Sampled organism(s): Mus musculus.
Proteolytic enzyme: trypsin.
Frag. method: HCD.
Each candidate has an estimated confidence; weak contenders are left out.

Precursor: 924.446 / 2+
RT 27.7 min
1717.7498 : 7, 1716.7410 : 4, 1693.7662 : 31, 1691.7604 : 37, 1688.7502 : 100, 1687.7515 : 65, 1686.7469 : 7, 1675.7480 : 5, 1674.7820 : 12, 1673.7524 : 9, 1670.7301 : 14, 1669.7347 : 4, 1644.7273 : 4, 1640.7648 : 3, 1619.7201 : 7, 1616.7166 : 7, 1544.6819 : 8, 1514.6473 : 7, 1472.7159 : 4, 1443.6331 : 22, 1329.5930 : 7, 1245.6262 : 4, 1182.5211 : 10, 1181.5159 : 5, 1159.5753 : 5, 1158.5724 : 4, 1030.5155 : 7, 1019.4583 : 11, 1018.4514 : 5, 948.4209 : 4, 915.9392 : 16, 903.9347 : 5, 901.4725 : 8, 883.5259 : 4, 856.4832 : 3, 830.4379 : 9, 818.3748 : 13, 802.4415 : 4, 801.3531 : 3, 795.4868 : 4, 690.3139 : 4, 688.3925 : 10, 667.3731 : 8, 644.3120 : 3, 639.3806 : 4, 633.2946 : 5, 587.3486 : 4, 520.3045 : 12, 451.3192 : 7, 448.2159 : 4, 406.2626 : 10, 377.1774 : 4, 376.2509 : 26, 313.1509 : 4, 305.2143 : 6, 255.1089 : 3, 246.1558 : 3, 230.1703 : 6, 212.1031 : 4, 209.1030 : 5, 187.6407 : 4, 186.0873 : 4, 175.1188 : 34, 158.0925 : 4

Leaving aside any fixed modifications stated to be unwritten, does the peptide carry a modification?
Yes, the peptide bears a TMTpro tag on the N-terminus.

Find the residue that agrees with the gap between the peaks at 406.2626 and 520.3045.
Spacing 114.0419 -> asparagine (N), residue mass 114.0429.

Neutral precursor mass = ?
The m/z less the proton mass (1.00728), all multiplied by 2, is 1846.877 Da.

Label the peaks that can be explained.
y1+ 175.12 | y3+ 377.18 | y4+ 448.22 | y6+ 633.29 | y7+ 690.31 | y8+ 818.37 | y10+ 1018.45 | y11+ 1181.52 | b1+ 406.26 | b2+ 520.30 | b3+ 667.37 | b4+ 830.44 | b5+ 901.47 | b6+ 1030.52 | b7+ 1158.57 | y1-NH3+ 158.09 | y8-NH3+ 801.35 | a3+ 639.38 | a4+ 802.44 | precursor-NH3++ 915.94 | tag ion 305.21 | b7+ M+1 1159.58

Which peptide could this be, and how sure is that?
[TMTpro]-TNFYAEQGGQASDR
ID confidence: 0.99